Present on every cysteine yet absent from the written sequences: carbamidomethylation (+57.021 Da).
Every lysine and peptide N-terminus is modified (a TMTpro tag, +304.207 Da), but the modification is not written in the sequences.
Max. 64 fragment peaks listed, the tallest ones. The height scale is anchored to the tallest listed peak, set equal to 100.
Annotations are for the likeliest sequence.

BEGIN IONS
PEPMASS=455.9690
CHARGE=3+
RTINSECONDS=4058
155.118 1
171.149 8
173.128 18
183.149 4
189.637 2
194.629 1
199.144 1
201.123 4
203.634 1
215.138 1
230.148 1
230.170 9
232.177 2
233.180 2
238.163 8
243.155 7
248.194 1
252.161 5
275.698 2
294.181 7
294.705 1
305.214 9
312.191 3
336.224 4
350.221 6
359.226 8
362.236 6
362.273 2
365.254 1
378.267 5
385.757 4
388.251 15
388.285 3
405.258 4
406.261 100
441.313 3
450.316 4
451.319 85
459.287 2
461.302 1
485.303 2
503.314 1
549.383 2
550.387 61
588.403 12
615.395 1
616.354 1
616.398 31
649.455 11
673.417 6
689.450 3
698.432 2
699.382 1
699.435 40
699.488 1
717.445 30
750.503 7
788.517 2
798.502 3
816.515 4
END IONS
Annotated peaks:
  406.261 b1
  451.319 y1
  550.387 y2
  699.435 b4-H2O
  616.398 b3
  717.445 b4
  173.128 internal TV-CO
  588.403 a3
  649.455 y3
  305.214 tag ion
  171.149 internal VV-CO
  750.503 y4
  294.181 internal PIT-H2O
  378.267 a1
  201.123 internal TV
  816.515 b5
  689.450 a4
  312.191 internal PIT
  798.502 b5-H2O
  485.303 b2-H2O
  275.698 y2^2
  788.517 a5
  503.314 b2
  199.144 internal VV
  215.138 internal IT
First choice: TPITVVK
Assignment confidence: firm
Modified residues: only the fixed ones | Chemical formula: C51[13C]14H114N10[15N]4O16 | Theoretical neutral mass: 1364.8888 Da | Mass error: -2.7 ppm

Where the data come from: Sample source (organism): Homo sapiens. Digestion: trypsin. Instrument used: Orbitrap Exploris 480. Fragmentation used: HCD.